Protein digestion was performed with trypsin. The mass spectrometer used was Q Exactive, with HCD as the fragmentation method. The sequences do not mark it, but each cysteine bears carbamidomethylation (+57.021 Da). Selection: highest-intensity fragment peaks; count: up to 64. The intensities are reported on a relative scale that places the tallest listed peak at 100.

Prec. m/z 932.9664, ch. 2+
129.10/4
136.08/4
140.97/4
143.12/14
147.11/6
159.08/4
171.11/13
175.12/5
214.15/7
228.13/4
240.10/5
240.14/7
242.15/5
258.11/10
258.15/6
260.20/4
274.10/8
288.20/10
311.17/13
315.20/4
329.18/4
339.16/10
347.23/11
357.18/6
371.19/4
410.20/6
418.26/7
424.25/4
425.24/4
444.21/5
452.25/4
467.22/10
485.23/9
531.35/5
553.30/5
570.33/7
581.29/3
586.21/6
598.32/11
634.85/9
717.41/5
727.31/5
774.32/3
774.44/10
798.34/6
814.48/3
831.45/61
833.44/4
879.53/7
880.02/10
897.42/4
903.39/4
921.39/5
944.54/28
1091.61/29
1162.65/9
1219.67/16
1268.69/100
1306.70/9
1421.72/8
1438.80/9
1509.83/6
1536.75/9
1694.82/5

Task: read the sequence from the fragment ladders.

The precursor is at m/z 932.9664, its charge is 2+, and its neutral mass is 1863.918 Da.

y fragments, read from the C-terminus, starting with one water and one proton (19.018):
y1 147.11: +128.09 = K
y2 260.20: +113.09 = L/I
y3 347.23: +87.03 = S
y4 418.26: +71.03 = A
y5 531.35: +113.09 = L/I
y? 717.41: +186.06 = a gap (could be W, or A + D, or E + G, in either order)
y? 774.44: +57.03 = G
y? 831.45: +57.01 = G
y? 944.54: +113.09 = L/I
y? 1091.61: +147.07 = F
y? 1162.65: +71.04 = A
y? 1219.67: +57.02 = G
y? 1306.70: +87.03 = S
y? 1421.72: +115.02 = a mass that would fit D
y? 1536.75: +115.03 = D
y? 1694.82: +158.07 = a gap (could be A + S, or G + T, in either order)
End of the y ladder to MH+: 170.11 = a gap (could be A + V, or G + L/I, in either order)

b-ion series, N-terminus onward, starting at 1.007 (a proton):
b2 171.11: +170.10 = a gap (could be A + V, or G + L/I, in either order)
b3 258.15: +87.04 = S
b4 329.18: +71.03 = A
b5 444.21: +115.03 = D
b? 774.32: +330.11 = residues left unassigned
b? 921.39: +147.07 = F

That gives [170.10]SAD[115.02]SGAFLGG[186.06]LASLK; these steps do not settle the rest. Each L may be isoleucine.

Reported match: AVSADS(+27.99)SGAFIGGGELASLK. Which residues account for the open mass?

AV weighs 170.106, for the gap of 170.10.
S(+27.99) weighs 115.027, for the gap of 115.02.
GE weighs 186.064, for the gap of 186.06.
The peptide's calculated mass is 1863.921 Da.

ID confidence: 0.85
Peak assignments: y(1)-H2O = 129.10 | a(2) = 143.12 | y(1) = 147.11 | int SA = 159.08 | b(2) = 171.11 | int IGG = 228.13 | b(3)-H2O = 240.14 | b(3) = 258.15 | y(2) = 260.20 | int SAD = 274.10 | b(4)-H2O = 311.17 | b(4) = 329.18 | y(3) = 347.23 | int GGEL = 357.18 | int GELA = 371.19 | y(4) = 418.26 | b(5) = 444.21 | y(5) = 531.35 | y(7) = 717.41 | b(9) = 774.32 | y(8) = 774.44 | y(9) = 831.45 | b(10)-H2O = 903.39 | b(10) = 921.39 | y(10) = 944.54 | y(11) = 1091.61 | y(12) = 1162.65 | y(13) = 1219.67 | y(14) = 1306.70 | y(15) = 1421.72 | y(16) = 1536.75 | y(18) = 1694.82